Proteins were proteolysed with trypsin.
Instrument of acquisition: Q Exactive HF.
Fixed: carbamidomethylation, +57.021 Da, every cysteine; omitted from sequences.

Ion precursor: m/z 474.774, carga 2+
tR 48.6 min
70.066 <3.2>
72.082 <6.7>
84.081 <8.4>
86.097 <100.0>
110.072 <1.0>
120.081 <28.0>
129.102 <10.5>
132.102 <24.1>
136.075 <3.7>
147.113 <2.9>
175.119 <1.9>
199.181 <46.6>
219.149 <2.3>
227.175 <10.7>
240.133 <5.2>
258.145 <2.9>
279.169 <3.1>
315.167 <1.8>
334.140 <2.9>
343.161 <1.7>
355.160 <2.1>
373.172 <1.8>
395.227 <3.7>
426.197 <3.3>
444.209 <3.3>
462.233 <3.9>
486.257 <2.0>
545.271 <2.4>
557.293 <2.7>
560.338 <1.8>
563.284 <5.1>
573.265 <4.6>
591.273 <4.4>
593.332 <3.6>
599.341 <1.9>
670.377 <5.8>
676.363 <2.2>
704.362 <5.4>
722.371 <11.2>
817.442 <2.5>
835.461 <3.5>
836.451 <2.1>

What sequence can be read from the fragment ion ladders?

The precursor ion at m/z 474.774 carries charge 2+, so its neutral mass is 947.533 Da.

y series, C-terminal end first, starting from the mass of water plus a proton (19.018):
y1 132.102: +113.084 = L/I
y2 279.169: +147.067 = F
y ion 593.332: +314.163 = possibly K + W (order not shown)
y ion 722.371: +129.039 = E
y ion 835.461: +113.090 = L/I
Between the last y ion and the whole peptide (MH+): 113.08 = L/I

Reading from the N-terminal end, the b series starts at a proton (1.007):
b2 227.175: +226.168 = possibly L/I + L/I
b ion 599.341: +372.166 = possibly W + W
b ion 670.377: +71.036 = A
b ion 817.442: +147.065 = F
Going from the last b ion to the whole peptide (MH+ minus water): 113.09 = L/I

The complement of y 593.332 lies 243.12 from b 599.341: possibly D + K, or R + S (order not shown)

That gives LLE[243.12 Da]AFL; these steps do not settle the rest. L = Leu or Ile.

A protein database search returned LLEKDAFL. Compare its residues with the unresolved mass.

Gap 243.12 -> KD (243.122)
Whole peptide: calculated 947.533 Da, measured 947.533.

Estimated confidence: 99%
Labelled peaks: 84.08 immonium K-17, 86.10 immonium L/I, 120.08 immonium F, 132.10 y1, 199.18 a2, 227.18 b2, 240.13 internal EK-18, 258.15 internal EK, 279.17 y2, 315.17 internal KDA, 334.14 internal DAF, 355.16 internal EKD-18, 373.17 internal EKD, 444.21 internal EKDA, 462.23 internal KDAF, 486.26 internal LEKD, 593.33 y5, 599.34 b5, 670.38 b6, 704.36 y6-18, 722.37 y6, 817.44 b7, 835.46 y7